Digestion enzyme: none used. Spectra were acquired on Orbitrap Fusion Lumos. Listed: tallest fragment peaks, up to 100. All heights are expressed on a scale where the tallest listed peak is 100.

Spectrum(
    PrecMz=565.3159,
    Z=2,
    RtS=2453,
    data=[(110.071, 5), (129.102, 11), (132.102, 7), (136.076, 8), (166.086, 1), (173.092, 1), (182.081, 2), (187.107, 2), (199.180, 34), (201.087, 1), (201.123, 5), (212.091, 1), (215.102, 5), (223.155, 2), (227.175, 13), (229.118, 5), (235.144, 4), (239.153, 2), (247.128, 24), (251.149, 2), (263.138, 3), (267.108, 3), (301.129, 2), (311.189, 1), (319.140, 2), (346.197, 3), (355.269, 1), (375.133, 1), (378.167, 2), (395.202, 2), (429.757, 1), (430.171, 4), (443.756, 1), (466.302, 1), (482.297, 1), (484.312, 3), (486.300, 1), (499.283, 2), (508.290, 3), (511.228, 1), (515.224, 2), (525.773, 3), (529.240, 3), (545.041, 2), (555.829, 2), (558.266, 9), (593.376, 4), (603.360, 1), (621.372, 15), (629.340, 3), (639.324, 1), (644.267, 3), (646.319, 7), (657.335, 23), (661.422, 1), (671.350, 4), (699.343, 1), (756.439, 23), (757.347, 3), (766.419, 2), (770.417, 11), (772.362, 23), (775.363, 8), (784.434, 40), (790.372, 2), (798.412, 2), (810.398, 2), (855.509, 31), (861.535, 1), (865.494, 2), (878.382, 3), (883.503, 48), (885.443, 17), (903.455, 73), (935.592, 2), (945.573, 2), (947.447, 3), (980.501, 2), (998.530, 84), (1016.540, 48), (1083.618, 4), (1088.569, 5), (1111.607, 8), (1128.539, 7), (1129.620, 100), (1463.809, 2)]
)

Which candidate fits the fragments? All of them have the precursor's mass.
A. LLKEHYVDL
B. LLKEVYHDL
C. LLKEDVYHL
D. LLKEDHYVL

Answer: A
For the b and y ions, the match counts are 15 for A, 11 for B, 9 for C and 9 for D.

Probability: 0.99
Fragment annotation: y1 (132.102), y2 (247.128), y3 (346.197), y5 (646.319), y6 (775.363), y7 (903.455), y8 (1016.540), b2 (227.175), b3 (355.269), b4 (484.312), b5 (621.372), b5²⁺ (311.189), b6 (784.434), b7 (883.503), b8 (998.530), y2-H2O (229.118), y6-H2O (757.347), y7-H2O (885.443), b4-H2O (466.302), b5-H2O (603.360), b6-H2O (766.419), b7-H2O (865.494), a2 (199.180), a5 (593.376), a6 (756.439), a7 (855.509), precursor (1129.620), int VD-CO (187.107), int VD (215.102), int YV-CO (235.144), int YV (263.138), int EH (267.108), int HY (301.129), int YVD (378.167), int KEH (395.202), int EHY (430.171), int LKEH (508.290), int HYVD (515.224), int EHYV (529.240), int KEHY (558.266), imm H (110.071), imm Y (136.076)